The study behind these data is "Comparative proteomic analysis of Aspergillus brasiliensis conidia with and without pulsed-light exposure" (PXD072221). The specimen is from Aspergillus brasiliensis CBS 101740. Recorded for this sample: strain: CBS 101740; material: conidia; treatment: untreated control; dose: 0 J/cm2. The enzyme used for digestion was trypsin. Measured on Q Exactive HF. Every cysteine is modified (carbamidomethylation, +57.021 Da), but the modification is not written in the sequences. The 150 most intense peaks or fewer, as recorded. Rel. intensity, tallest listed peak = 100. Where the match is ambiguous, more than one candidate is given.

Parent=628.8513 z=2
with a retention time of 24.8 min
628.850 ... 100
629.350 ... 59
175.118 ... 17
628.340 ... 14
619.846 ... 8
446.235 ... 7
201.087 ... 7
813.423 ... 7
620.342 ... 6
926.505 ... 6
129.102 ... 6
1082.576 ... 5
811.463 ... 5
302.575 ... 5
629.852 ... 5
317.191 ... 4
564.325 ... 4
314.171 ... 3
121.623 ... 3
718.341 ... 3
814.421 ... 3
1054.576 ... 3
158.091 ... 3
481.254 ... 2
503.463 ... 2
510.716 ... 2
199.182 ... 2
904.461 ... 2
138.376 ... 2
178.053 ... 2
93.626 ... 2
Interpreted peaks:
y1+	175.118
y3+	317.191
y4+	446.235
y10++	564.325
b2+	201.087
b3+	314.171
b7+	811.463
b10+	1082.576
y1-NH3+	158.091
y7-NH3+	813.423
y8-NH3+	926.505
precursor-H2O++	619.846
precursor++	628.850
precursor-H2O++ isotope	620.342
precursor++ isotope	629.350
precursor++ 2nd isotope	629.852
y7-NH3+ isotope	814.421
Sequences that fit:
  EAIILRDEAAR: secure
Molecular formula: C53H93N17O18; Bond coverage: 6 of 10; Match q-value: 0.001; From protein: Peptidase M3A/M3B catalytic domain-containing protein (ASPBRDRAFT_54188, A0A1L9UL03); Position in protein: 250-260; Protein's organism: Aspergillus brasiliensis; Measured neutral mass: 1255.688 Da; Residues the ladder does not order: I4-D7